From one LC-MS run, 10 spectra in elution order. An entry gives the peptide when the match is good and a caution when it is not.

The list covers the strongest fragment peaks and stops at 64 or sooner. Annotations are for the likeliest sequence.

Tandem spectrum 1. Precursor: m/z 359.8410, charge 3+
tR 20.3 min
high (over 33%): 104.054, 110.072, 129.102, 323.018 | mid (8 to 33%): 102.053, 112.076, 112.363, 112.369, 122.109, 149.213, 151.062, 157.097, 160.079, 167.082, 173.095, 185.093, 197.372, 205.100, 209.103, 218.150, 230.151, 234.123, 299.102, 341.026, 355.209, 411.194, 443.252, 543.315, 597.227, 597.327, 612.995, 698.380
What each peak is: y2+ at 218.150 | y3+ at 355.209 | y5+ at 597.327 | y6+ at 698.380 | y1-H2O+ at 129.102 | a2+ at 205.100 | int(HA) at 209.103 | imm(E) at 102.053 | imm(M) at 104.054 | imm(H) at 110.072
Rank 1: MTM[+15.9949]TEIHAK (0.40); M[+15.9949]TMTEIHAK (0.20); something unlisted (0.40)
These differ only in where the modification sits.

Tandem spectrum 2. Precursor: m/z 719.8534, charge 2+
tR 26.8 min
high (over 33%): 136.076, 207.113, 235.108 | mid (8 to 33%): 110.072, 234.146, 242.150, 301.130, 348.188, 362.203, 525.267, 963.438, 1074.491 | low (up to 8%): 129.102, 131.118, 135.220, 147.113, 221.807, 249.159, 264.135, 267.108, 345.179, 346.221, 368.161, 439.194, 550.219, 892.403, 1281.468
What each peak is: no ion series assigned
Rank 1: no confident match

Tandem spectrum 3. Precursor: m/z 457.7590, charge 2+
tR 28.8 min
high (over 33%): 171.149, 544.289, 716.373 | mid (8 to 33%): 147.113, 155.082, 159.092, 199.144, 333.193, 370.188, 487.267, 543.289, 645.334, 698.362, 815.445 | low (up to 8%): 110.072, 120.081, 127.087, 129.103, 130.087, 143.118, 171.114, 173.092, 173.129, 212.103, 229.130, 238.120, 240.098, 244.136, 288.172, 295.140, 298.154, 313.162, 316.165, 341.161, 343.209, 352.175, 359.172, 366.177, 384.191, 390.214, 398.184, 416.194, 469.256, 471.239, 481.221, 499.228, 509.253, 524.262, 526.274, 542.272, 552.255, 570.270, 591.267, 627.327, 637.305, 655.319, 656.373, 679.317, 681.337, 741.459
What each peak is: y1+ at 147.113 | b4+ at 526.274 | b5+ at 655.319 | y1-H2O+ at 129.103 | y1-NH3+ at 130.087 | b4-NH3+ at 509.253 | b5-H2O+ at 637.305 | a5+ at 627.327 | imm(H) at 110.072
Rank 1: KYHPELK (0.30); something unlisted (0.70)

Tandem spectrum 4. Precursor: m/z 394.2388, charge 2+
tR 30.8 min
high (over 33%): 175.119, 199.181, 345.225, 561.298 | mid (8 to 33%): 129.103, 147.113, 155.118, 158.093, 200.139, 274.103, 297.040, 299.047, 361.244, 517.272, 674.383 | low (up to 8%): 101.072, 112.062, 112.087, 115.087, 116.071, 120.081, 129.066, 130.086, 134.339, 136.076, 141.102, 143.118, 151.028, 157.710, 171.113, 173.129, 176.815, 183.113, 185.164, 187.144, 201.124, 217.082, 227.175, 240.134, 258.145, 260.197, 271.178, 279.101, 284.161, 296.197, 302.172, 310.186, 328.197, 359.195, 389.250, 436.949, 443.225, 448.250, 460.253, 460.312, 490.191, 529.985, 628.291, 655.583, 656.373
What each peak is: y1+ at 175.119 | y3+ at 345.225 | y4+ at 460.253 | y5+ at 561.298 | y6+ at 674.383 | b2+ at 227.175 | y1-NH3+ at 158.093 | y2-NH3+ at 271.178 | y3-NH3+ at 328.197 | y4-NH3+ at 443.225 | y6-H2O+ at 656.373 | a2+ at 199.181 | int(GL-CO) at 143.118 | int(GL) at 171.113 | int(TD) at 217.082 | int(TDG) at 274.103 | imm(R-NH3) at 112.087
Rank 1: IITDGLR (0.85); something unlisted (0.15)

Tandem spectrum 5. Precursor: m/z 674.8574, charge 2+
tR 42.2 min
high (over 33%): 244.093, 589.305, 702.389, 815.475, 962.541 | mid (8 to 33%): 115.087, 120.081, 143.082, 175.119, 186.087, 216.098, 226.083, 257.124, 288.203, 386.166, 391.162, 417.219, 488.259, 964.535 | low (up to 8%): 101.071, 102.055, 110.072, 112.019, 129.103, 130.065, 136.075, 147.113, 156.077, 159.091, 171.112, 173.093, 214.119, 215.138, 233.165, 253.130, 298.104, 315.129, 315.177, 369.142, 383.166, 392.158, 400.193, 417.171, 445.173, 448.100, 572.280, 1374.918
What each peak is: no ion series assigned
Rank 1: not identified
A peptide near this m/z would explain some peaks: AANEFLLTAGGQR/2 at m/z 674.36, with b2+ at 143.082 | y1+ at 175.119 | b3+ at 257.124 | b4+ at 386.166 | y4+ at 417.219 | y5+ at 488.259 | y6+ at 589.305 | y7+ at 702.389 | y8+ at 815.475 | y9+ at 962.541

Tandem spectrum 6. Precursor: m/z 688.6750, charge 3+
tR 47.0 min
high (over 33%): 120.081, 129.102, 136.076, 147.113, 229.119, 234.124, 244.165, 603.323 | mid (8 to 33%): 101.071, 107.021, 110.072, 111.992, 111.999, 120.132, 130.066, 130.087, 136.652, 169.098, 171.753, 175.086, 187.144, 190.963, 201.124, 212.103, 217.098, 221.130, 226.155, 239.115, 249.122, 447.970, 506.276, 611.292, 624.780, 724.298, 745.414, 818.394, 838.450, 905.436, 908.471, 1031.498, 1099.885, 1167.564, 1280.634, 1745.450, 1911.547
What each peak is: no ion series assigned
Rank 1: unknown

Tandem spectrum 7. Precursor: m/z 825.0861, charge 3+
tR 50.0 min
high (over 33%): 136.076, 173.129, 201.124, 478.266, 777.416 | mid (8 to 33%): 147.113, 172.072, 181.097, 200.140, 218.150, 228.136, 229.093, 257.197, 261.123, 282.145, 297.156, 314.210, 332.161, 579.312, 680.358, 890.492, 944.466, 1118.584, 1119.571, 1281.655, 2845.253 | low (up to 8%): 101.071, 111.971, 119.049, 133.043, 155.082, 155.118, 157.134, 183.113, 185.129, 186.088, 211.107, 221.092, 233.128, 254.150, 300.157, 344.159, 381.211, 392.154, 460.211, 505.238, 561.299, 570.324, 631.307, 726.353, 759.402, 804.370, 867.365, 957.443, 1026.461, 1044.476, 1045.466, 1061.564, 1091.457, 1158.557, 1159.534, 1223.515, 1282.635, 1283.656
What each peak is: no ion series assigned
Rank 1: no reliable match

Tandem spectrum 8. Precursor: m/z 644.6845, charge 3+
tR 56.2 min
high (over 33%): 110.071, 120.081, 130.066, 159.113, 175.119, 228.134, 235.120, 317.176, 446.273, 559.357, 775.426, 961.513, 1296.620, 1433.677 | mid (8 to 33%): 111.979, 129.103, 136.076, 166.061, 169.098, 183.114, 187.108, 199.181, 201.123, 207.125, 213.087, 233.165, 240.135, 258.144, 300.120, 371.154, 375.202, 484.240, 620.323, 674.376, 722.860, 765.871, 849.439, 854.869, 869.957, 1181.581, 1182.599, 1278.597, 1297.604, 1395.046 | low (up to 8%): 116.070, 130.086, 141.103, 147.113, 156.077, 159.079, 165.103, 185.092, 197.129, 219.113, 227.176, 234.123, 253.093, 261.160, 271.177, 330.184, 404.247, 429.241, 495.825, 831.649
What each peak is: y1+ at 147.113 | y3+ at 404.247 | y5+ at 620.323 | y8+ at 961.513 | b2+ at 228.134 | b3+ at 375.202 | y1-H2O+ at 129.103 | y1-NH3+ at 130.086 | y2-H2O+ at 258.144 | y2-NH3++ at 130.066 | int(PDS) at 300.120 | int(PDSA) at 371.154 | int(PDSAI) at 484.240 | imm(F) at 120.081
Rank 1: INFLPDSAILLDSEKEK (0.80); something unlisted (0.20)

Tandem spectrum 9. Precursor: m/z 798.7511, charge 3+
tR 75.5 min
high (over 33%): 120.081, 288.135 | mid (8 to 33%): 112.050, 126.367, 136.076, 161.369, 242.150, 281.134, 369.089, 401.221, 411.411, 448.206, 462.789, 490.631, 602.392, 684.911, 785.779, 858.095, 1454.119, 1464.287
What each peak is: y5+ at 602.392 | b2+ at 288.135 | b3+ at 401.221 | int(LQ) at 242.150 | imm(F) at 120.081 | imm(Y) at 136.076
Rank 1: TWLQVPDNFGIGDSVYLLQTK (0.60); something unlisted (0.40)

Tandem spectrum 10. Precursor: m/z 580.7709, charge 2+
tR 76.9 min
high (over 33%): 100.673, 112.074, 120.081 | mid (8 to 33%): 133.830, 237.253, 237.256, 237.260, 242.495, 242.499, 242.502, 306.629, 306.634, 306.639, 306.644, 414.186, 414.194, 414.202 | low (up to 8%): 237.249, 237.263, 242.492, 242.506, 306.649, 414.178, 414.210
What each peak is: no ion series assigned
Rank 1: none found

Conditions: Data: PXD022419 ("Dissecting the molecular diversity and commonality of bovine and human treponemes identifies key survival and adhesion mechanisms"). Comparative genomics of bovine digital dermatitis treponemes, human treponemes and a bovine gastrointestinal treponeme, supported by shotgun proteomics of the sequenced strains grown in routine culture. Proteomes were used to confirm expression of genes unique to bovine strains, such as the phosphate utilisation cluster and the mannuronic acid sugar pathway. The digestion used trypsin. What were the spectra measured on? Q Exactive.